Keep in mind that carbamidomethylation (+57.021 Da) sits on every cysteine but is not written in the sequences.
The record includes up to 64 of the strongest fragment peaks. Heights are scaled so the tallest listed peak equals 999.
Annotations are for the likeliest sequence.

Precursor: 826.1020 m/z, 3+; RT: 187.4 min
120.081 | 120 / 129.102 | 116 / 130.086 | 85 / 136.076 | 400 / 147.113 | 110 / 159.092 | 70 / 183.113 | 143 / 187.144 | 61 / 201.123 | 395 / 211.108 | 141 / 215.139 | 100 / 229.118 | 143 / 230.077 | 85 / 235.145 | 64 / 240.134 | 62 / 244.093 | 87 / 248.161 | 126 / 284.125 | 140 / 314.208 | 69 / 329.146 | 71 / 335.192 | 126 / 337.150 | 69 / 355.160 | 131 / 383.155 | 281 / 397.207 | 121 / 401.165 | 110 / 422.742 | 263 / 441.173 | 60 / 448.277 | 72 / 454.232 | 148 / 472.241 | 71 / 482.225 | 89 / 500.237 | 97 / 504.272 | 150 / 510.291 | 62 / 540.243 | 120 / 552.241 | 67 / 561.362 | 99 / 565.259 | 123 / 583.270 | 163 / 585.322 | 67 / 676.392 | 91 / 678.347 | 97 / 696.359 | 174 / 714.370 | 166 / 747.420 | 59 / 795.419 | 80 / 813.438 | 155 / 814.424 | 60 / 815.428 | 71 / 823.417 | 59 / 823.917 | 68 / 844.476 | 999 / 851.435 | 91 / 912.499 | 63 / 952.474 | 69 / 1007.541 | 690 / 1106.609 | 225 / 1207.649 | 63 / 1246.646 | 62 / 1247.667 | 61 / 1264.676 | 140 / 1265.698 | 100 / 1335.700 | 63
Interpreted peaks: 147.11 is y1 +K, 248.16 is y2 +T, 335.19 is y3 +S, 448.28 is y4 +L, 561.36 is y5 +L, 676.39 is y6 +D, 747.42 is y7 +A, 844.48 is y8 +P, 422.74 is y8(2+), 1007.54 is y9 +Y, 504.27 is y9(2+), 1106.61 is y10 +V, 1207.65 is y11 +T, 1264.68 is y12 +G, 1335.70 is y13 +A, 229.12 is b2 +EV, 401.17 is b4 +GD, 500.24 is b5 +V, 714.37 is b7 +TI, 813.44 is b8 +V, 912.50 is b9 +V, 129.10 is y1-18, 130.09 is y1-17, 159.09 is y3-18(2+), 1246.65 is y12-18, 1247.67 is y12-17, 823.42 is y16-18(2+), 823.92 is y16-17(2+), 211.11 is b2-18, 383.16 is b4-18, 482.23 is b5-18, 583.27 is b6-18, 696.36 is b7-18, 795.42 is b8-18, 201.12 is a2, 472.24 is a5, 187.14 is TI-28 internal, 215.14 is TI internal, 230.08 is N[+0.9840]N internal, 284.13 is PAD internal, 314.21 is VTI internal, 329.15 is VN[+0.9840]N internal, 397.21 is PADL internal, 510.29 is PADLL internal, 136.08 is immonium Y
Leading candidate: EVGDVTIVVN[+0.9840]NAGTVYPADLLSTK (35%) / EVGDVTIVVNNAGTVYPADLLSTK isolated at M+1 (35%) / EVGDVTIVVNN[+0.9840]AGTVYPADLLSTK (30%)
From protein: 17-beta-hydroxysteroid dehydrogenase 13 (HSD17B13, Q7Z5P4) | Position in protein: 110-133 | Species: Homo sapiens | Neutral mass: 2475.284 Da

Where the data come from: Taxon: Homo sapiens. Enzyme: trypsin. Dissociation method: HCD.